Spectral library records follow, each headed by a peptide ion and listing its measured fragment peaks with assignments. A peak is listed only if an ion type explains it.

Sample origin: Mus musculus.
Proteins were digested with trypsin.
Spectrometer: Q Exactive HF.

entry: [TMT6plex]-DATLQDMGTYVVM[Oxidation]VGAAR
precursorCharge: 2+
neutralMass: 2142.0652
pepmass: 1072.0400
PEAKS
136.076=25 (immonium Y)
158.093=14 (y1-17)
175.119=51 (y1)
230.171=100 (intact tag)
345.198=69 (b1)
374.215=12 (y4)
388.240=26 (a2)
416.235=44 (b2)
489.289=18 (a3)
499.271=17 (b3-18)
517.283=62 (b3)
612.354=12 (b4-18)
758.426=23 (b5)
873.454=60 (b6)
1004.497=12 (b7)
1040.045=27 (prec-64^2)
1075.593=15 (y11-64)
1162.565=12 (b9)
1206.634=45 (y12-64)
1321.663=18 (y13-64)
1449.718=13 (y14-64)
1734.887=11 (y17-64)
Conf.: 0.98

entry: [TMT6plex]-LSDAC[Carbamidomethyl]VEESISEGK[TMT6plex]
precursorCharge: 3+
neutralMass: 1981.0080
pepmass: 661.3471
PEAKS
102.056=16 (immonium E)
133.043=33 (immonium C(cam))
173.129=9 (internal-SI-28)
201.124=9 (internal-SI)
229.119=11 (internal-VE)
230.171=100 (intact tag)
241.082=12 (internal-EE-18)
259.093=8 (internal-EE)
315.260=15 (a1)
343.255=25 (b1)
376.276=64 (y1)
433.298=64 (y2)
545.314=46 (b3)
562.341=26 (y3)
616.351=41 (b4)
649.373=78 (y4)
748.386=23 (a5)
776.383=81 (b5)
847.454=12 (a6)
875.451=28 (b6)
1004.494=16 (b7)
1202.558=14 (b9-18)
Conf.: 0.99

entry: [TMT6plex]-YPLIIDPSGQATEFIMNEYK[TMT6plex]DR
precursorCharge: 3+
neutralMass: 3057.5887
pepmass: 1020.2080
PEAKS
101.072=5 (immonium Q)
120.081=10 (immonium F)
136.076=5 (immonium Y)
175.119=23 (y1)
183.150=16 (internal-PL-28)
185.092=7 (internal-PS)
211.145=30 (internal-PL)
230.171=100 (intact tag)
324.229=12 (internal-PLI)
365.239=25 (a1)
370.173=7 (internal-PSGQ)
393.234=41 (b1)
490.287=6 (b2)
575.377=6 (a3)
603.372=26 (b3)
688.463=7 (a4)
716.457=24 (b4)
810.471=5 (y4)
829.542=10 (b5)
944.568=28 (b6)
1053.564=4 (y6)
1058.026=5 (y16^2)
1184.597=8 (y7)
1297.679=5 (y8)
1444.747=5 (y9)
Conf.: 0.99